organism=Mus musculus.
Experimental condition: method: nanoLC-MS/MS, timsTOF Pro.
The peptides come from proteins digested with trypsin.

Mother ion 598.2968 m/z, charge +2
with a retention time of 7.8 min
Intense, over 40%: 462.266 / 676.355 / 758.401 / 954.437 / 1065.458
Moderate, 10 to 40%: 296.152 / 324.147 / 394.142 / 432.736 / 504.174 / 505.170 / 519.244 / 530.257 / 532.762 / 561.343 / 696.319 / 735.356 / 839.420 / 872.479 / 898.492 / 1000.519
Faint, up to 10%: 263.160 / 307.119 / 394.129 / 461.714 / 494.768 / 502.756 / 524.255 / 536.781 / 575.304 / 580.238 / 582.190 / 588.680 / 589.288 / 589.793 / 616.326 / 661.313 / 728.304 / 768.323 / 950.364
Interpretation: GIADMM[Oxidation]VSSIR
ID confidence: about even
Could also be: IQDYDVSLDK (less likely); GIADM[Oxidation]MVSSIR (less likely)
Assigned peaks (first sequence): y8 at 954.437; y4 at 462.266; y7 at 839.420; y5 at 561.343; prec-H2O²⁺ isotope at 589.793; prec-H2O²⁺ at 589.288